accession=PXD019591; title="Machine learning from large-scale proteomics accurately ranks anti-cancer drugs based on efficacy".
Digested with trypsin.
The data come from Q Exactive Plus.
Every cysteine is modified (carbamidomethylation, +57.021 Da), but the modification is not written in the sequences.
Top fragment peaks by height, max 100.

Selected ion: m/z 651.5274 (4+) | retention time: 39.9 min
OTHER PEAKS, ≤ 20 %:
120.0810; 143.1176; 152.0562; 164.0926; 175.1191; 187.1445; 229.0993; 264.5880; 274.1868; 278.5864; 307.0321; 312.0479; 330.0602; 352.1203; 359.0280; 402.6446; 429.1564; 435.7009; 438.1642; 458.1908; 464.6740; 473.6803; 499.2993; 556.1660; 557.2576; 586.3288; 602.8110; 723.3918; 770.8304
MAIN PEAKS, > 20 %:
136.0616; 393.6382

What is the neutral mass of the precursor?
Result 2602.080 Da; calc: (m/z − 1.00728) × 4.

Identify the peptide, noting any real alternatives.
- HS(+79.97)GGHFTAAVQAMDCETHSPQVR [99%]

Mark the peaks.
120.0810,immonium F
175.1191,y1
274.1868,y2
278.5864,b5++
352.1203,b6++
393.6382,b7-H2O++
402.6446,b7++
429.1564,b8-H2O++
438.1642,b8++
458.1908,b5-H3PO4
464.6740,b9-H2O++
473.6803,b9++
499.2993,y4
556.1660,b5
557.2576,y9++
586.3288,y5
723.3918,y6
770.8304,y13-H2O++